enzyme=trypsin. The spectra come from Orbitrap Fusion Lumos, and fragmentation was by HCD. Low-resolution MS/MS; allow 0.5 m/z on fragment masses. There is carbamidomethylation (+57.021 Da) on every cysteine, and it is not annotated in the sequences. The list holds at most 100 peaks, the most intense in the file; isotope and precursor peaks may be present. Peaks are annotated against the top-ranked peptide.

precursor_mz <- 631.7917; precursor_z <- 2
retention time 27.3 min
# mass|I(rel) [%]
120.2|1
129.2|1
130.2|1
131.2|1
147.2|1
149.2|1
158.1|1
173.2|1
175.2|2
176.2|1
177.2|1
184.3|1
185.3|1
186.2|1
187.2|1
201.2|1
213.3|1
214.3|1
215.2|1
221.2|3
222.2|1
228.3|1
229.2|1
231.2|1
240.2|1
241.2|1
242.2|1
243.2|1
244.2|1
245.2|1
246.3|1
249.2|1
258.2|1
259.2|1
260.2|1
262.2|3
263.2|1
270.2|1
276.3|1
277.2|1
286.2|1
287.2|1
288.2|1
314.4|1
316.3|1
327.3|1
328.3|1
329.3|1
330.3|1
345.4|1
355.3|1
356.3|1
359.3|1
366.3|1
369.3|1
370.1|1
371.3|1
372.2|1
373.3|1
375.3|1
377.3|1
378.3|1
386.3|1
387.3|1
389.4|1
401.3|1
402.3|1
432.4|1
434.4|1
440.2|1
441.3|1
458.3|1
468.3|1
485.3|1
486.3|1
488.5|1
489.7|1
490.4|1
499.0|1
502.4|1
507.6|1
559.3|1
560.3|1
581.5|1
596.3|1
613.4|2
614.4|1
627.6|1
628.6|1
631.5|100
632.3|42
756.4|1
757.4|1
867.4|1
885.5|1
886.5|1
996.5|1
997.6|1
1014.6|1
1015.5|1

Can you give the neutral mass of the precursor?
1261.569 Da; that is (m/z − 1.00728) times 2.

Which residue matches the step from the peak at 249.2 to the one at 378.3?
The gap equals 129.1 and corresponds to glutamate (E), which has a residue mass of 129.0.

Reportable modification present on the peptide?
Negative.

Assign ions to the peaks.
- y1, 175.2
- y2, 262.2
- y3, 377.3
- y4, 490.4
- y5²⁺, 314.4
- y6, 756.4
- y7, 885.5
- y8, 1014.6
- b2, 249.2
- b3, 378.3
- y1-NH3, 158.1
- y3-H2O, 359.3
- y7-H2O, 867.4
- y8-H2O, 996.5
- b2-H2O, 231.2
- a2, 221.2
- imm. F, 120.2
- y6 isotope, 757.4
- y8 isotope, 1015.5

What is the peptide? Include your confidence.
TFEEEHLDSR (secure, 99%)

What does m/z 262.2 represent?
m/z 262.2 represents y2, namely the last 2 residues (SR), charge 1+.

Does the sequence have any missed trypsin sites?
None present.

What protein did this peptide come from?
Uncharacterized protein (Tb11.01.6740, Q381S5), residues 209 to 218.